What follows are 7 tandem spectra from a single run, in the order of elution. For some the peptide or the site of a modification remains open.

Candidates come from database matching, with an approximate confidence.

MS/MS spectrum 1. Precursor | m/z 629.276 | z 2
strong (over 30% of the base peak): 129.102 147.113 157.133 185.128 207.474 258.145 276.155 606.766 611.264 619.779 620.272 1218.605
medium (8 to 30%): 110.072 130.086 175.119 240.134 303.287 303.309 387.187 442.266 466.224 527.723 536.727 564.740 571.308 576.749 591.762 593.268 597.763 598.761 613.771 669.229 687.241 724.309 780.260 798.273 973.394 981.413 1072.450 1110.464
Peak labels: 147.113 [y1 +K]; 276.155 [y2 +E]; 687.241 [y5 +E(+23.96)EE]; 185.128 [b2 +AL]; 442.266 [b4 +EK]; 571.308 [b5 +E]; 724.309 [b6 +E(+23.96)]; 129.102 [y1-H2O]; 130.086 [y1-NH3]; 258.145 [y2-H2O]; 387.187 [y3-H2O]; 669.229 [y5-H2O]; 798.273 [y6-H2O]; 157.133 [a2]; 620.272 [parent-H2O++]
Top hit: ALEKEEEEEK with an aluminium ion in place of three protons (+23.958 Da); the site is not settled
Confidence: highly likely
Precursor neutral mass: 1256.537 Da

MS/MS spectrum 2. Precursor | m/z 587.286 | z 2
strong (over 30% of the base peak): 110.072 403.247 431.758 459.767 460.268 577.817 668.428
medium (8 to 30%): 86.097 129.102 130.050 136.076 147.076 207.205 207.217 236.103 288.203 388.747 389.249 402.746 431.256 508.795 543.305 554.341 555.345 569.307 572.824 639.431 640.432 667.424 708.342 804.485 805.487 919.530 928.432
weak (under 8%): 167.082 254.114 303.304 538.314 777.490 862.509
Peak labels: 147.076 [y1 +Q]; 708.342 [b7]; 928.432 [b9 +YG]; 130.050 [y1-NH3]; 86.097 [imm. L/I]; 110.072 [imm. H]; 136.076 [imm. Y]
Top hit: HQSLGGQYGVQ
Confidence: about even
Precursor neutral mass: 1172.557 Da

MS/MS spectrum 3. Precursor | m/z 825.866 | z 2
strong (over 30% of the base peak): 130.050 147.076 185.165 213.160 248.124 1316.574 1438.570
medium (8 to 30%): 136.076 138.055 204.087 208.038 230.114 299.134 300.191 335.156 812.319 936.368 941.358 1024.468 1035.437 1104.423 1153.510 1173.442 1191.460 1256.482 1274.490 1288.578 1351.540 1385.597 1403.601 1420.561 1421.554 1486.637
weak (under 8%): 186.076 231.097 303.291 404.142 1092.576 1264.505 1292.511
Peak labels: 147.076 [y1 +Q]; 248.124 [y2 +T]; 335.156 [y3 +S]; 936.368 [y8]; 1035.437 [y9 +V]; 1264.505 [y11 +ND]; 1351.540 [y12 +S]; 1438.570 [y13 +S]; 213.160 [b2 +IV]; 300.191 [b3 +S]; 1024.468 [b10]; 1153.510 [b11 +E]; 1316.574 [b12 +Y]; 1403.601 [b13 +S]; 130.050 [y1-NH3]; 230.114 [y2-H2O]; 231.097 [y2-NH3]; 1420.561 [y13-H2O]; 1421.554 [y13-NH3]; 1385.597 [b13-H2O]; 1486.637 [b14-H2O]; 185.165 [a2]; 1288.578 [a12]; 404.142 [internal SSND]; 136.076 [imm. Y]
Top hit: IVSSNDVGHDEYSTQ
Confidence: almost certain
Chemical formula: C68H103N19O29
Monoisotopic mass: 1649.7169 Da
Bonds covered: 10 of 14
Precursor neutral mass: 1649.717 Da

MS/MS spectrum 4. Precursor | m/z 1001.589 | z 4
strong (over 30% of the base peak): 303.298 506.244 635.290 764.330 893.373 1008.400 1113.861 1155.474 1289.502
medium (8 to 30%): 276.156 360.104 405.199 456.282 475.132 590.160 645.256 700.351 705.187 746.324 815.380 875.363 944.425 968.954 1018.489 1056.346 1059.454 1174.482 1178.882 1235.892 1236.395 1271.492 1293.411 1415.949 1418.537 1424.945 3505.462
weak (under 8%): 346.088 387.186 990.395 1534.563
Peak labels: 276.156 [y2 +EK]; 405.199 [y3 +E]; 506.244 [y4 +T]; 635.290 [y5 +E]; 764.330 [y6 +E]; 893.373 [y7 +E]; 1008.400 [y8 +D]; 1155.474 [y9 +F]; 1056.346 [y17++]; 1113.861 [y18++ +D]; 1235.892 [y20++ +DE]; 1293.411 [y21++ +D]; 456.282 [b4]; 700.351 [b6 +ED]; 815.380 [b7 +D]; 944.425 [b8 +E]; 1059.454 [b9 +D]; 1174.482 [b10 +D]; 1289.502 [b11 +D]; 645.256 [b11++]; 1418.537 [b12 +E]; 1424.945 [b24++]; 387.186 [y3-H2O]; 746.324 [y6-H2O]; 875.363 [y7-H2O]; 990.395 [y8-H2O]; 1271.492 [b11-H2O]; 1415.949 [b24-H2O++]; 346.088 [internal DDD]; 360.104 [internal DED]; 475.132 [internal DEDD]; 1236.395 [y20++ M+1]
Top hit: VKLDEDDEDDDEDDEDDEDDDDDDFDEEETEEK, carrying a sodium ion in place of a proton (+21.982 Da) at an undetermined site
Confidence: highly likely
Precursor neutral mass: 4002.327 Da

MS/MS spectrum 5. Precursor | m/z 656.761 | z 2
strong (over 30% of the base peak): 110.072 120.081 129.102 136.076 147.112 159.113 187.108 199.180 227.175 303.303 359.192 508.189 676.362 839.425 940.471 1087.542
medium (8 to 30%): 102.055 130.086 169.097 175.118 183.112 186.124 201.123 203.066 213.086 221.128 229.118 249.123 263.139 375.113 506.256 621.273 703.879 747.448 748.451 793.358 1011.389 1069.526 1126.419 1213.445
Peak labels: 147.112 [y1 +K]; 359.192 [y3 +PD]; 508.189 [y4 +C(+45.99)]; 621.273 [y5 +I]; 1011.389 [y8 +GDW(+31.99)]; 1126.419 [y9 +D]; 1213.445 [y10 +S]; 187.108 [b2 +VS]; 129.102 [y1-H2O]; 130.086 [y1-NH3]; 169.097 [b2-H2O]; 159.113 [a2]; 375.113 [internal SDGD]
Top hit: VSDGDW(+31.99)IC(+45.99)PDK
Confidence: highly likely
Chemical formula: C54H81N13O21S2
Monoisotopic mass: 1311.5111 Da
Bonds covered: 7 of 10
Precursor neutral mass: 1311.507 Da

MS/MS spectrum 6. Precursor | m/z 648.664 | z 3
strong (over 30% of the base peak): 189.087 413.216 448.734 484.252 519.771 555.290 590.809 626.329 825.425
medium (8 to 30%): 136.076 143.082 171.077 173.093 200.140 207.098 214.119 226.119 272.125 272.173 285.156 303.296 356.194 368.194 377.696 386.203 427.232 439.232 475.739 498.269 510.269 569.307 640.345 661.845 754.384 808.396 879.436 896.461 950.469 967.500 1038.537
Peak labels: 207.098 [y2 +ST]; 569.307 [b5]; 640.345 [b6 +A]; 754.384 [b7 +N]; 825.425 [b8 +A]; 896.461 [b9 +A]; 967.500 [b10 +A]; 1038.537 [b11 +A]; 189.087 [y2-H2O]; 808.396 [b8-NH3]; 879.436 [b9-NH3]; 950.469 [b10-NH3]; 214.119 [internal AAA]; 285.156 [internal AAAA]
Top hit: LAQQQANAAAAAAAAAATATST
Confidence: highly likely
Chemical formula: C79H134N26O31
Monoisotopic mass: 1942.9708 Da
Bonds covered: 8 of 21
Precursor neutral mass: 1942.970 Da

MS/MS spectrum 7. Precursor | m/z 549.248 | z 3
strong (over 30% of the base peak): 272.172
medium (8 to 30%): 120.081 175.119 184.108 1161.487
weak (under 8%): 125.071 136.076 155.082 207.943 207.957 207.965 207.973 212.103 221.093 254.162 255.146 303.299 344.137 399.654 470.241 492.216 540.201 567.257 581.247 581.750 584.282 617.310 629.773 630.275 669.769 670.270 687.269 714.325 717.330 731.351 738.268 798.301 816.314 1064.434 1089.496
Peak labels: 175.119 [y1 +R]; 272.172 [y2 +P]; 540.201 [y4 +E(+23.96)D]; 687.269 [y5 +F]; 344.137 [y5++]; 816.314 [y6 +E]; 212.103 [b2 +NP]; 584.282 [b6]; 731.351 [b7 +F]; 254.162 [y2-H2O]; 255.146 [y2-NH3]; 798.301 [y6-H2O]; 399.654 [y6-H2O++]; 567.257 [b6-NH3]; 714.325 [b7-NH3]; 1089.496 [b10-NH3]; 184.108 [a2]; 155.082 [internal PG]; 470.241 [internal PPGFA]; 617.310 [internal PPGFAF]; 120.081 [imm. F]
Top hit: NPPGFAFVEFEDPR with an aluminium ion in place of three protons (+23.958 Da) (unlocalised)
Confidence: highly likely
Precursor neutral mass: 1644.722 Da

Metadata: The origin of the sample is Mus musculus. Conditions of this sample: strain: TSGFP trophoblast stem cell line; material: trophoblast stem cells; genotype: Tbl1x-3xFlag overexpression; treatment: PD0325901; dose: 3 µM; extract: anti-FLAG co-immunoprecipitation of nuclear extract, on-bead digest; method: Q Exactive HF. Peptides were produced with trypsin as the protease. Fragmented by HCD.